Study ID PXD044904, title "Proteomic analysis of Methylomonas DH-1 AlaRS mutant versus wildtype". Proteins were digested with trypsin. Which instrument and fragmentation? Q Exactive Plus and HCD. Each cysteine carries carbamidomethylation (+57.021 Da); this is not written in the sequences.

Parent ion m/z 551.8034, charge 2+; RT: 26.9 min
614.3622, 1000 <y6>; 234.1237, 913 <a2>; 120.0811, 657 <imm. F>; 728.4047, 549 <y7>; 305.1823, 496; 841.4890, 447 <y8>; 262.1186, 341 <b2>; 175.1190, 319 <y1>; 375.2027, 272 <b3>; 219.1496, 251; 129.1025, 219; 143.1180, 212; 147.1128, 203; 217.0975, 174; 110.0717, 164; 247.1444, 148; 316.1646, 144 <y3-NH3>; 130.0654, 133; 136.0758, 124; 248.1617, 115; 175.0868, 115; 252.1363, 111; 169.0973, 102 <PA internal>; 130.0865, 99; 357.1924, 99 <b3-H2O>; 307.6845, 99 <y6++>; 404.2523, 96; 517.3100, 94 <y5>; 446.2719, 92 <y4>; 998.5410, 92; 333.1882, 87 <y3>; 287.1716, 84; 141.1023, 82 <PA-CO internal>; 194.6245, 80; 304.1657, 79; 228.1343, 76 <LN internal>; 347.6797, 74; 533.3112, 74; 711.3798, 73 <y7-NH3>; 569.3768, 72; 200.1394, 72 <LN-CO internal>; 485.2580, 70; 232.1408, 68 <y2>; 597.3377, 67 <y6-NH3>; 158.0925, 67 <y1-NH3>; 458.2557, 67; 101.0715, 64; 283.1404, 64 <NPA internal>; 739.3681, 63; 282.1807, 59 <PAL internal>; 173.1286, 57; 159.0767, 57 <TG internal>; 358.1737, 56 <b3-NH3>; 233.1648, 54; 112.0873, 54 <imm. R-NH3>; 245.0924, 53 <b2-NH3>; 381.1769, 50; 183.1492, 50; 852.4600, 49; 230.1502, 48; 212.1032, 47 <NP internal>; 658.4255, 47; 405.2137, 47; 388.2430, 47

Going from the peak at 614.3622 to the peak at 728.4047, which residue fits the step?
The match is asparagine (N): gap 114.0425, residue mass 114.0429.

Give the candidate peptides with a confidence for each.
NFLNPALTGR - 0.99